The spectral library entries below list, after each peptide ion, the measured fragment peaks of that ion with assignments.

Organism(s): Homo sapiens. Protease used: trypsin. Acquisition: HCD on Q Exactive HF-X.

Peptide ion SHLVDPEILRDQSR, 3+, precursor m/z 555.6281
<peaks>
120.081	10%
129.102	39%
130.086	12%
136.075	10%
141.101	12%
143.117	8%
147.113	25%
157.060	10%
159.112	22%
161.073	9%
169.097	12%
175.119	21% y1
182.081	14%
185.056	12%
187.108	27%
189.069	23%
195.087	13%
197.104	11% a2
199.106	6%
200.138	8%
202.082	20%
208.071	13%
218.150	15%
220.596	7%
225.098	75% b2
227.102	15%
258.090	50%
276.100	37%
281.149	16%
283.137	7%
312.138	13%
324.153	8%
329.162	25%
331.233	12%
338.181	18% b3
342.122	7%
347.174	11%
357.158	46%
385.146	7%
390.204	10%
394.196	19%
402.270	12%
425.158	7%
442.244	7%
444.252	7% y7++
449.771	23%
473.307	23%
526.610	9%
538.234	7%
543.199	12%
557.303	100% y9++
586.385	7%
614.810	6% y10++
643.415	19%
664.352	21% y11++
720.893	38% y12++
730.445	33%
733.375	10%
752.255	7%
769.289	15%
801.487	11%
898.538	18%
899.520	6%
1124.620	9%
</peaks>
Match confidence: 0.99